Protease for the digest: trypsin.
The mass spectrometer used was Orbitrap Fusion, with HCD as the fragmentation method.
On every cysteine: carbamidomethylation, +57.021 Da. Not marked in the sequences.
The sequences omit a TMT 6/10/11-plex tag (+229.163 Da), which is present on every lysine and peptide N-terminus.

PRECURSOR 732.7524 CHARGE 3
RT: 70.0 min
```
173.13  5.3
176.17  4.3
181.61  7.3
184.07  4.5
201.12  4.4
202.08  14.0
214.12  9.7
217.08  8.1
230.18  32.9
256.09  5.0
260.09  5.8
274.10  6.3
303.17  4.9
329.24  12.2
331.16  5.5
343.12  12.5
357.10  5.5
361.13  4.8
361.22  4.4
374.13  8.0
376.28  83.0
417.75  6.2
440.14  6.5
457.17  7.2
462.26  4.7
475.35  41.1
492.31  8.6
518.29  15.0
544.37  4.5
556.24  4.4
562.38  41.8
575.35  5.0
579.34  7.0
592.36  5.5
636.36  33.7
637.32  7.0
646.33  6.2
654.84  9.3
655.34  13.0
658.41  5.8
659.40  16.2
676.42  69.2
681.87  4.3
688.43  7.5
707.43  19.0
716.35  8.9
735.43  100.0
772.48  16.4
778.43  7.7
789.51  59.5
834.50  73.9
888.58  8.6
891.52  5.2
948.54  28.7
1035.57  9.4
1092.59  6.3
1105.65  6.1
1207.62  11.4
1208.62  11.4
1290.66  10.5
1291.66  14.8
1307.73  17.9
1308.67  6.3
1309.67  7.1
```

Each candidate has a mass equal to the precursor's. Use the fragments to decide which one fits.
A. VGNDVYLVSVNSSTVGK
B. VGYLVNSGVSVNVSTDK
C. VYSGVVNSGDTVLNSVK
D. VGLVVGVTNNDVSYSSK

Result: C, VYSGVVNSGDTVLNSVK.

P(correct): 99%
Assignments: 173.13 (TV-CO internal), 184.07 (NS-H2O internal), 201.12 (TV internal), 202.08 (NS internal), 214.12 (VN internal), 217.08 (DT internal), 256.09 (GDT-H2O internal), 260.09 (SGD internal), 274.10 (GDT internal), 329.24 (b1), 361.13 (SGDT internal), 374.13 (NSGD internal), 376.28 (y1), 475.35 (y2), 492.31 (b2), 544.37 (y3-H2O), 562.38 (y3), 579.34 (b3), 636.36 (b4), 658.41 (y4-H2O), 659.40 (y4-NH3), 676.42 (y4), 681.87 (y11++), 707.43 (a5), 735.43 (b5), 772.48 (y5-NH3), 789.51 (y5), 834.50 (b6), 888.58 (y6), 948.54 (b7), 1035.57 (b8), 1092.59 (b9), 1207.62 (b10), 1208.62 (b10 iso1), 1290.66 (b11-H2O), 1291.66 (b11-NH3), 1308.67 (b11), 1309.67 (b11 iso1)